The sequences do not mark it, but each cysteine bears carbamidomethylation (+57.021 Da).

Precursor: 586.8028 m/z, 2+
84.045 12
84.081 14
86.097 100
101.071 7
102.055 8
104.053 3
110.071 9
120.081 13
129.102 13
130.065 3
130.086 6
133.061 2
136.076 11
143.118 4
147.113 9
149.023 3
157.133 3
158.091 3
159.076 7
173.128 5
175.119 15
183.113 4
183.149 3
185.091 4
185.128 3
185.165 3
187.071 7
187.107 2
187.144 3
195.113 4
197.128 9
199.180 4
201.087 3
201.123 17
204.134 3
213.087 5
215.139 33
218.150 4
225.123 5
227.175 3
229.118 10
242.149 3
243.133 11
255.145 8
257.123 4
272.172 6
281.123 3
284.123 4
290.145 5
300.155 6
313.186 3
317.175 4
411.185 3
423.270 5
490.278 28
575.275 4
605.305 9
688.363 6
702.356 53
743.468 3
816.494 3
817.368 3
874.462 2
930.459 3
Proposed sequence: ELIDPDAFPR, probability 0.99
Molecular formula: C53H81N13O17
Calculated mass: 1171.5873 Da
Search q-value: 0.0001
Measured neutral mass: 1171.591 Da
Identified fragments: 84.045 imm. E-H2O, 86.097 imm. L/I, 102.055 a1, 120.081 imm. F, 158.091 y1-NH3, 159.076 int DA-CO, 175.119 y1, 185.091 int DP-CO, 187.071 int DA, 199.180 int LI-CO, 201.123 int ID-CO, 213.087 int DP, 215.139 a2, 225.123 b2-H2O, 227.175 int LI, 229.118 int ID, 243.133 b2, 255.145 y2-NH3, 272.172 y2, 284.123 int PDA, 490.278 y4, 605.305 y5, 702.356 y6, 817.368 y7, 930.459 y8

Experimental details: Source organism: Schistosoma mansoni. Sample details: material: male head; time: adult, 45 days after mouse infection; sex: male. The digest was prepared with trypsin.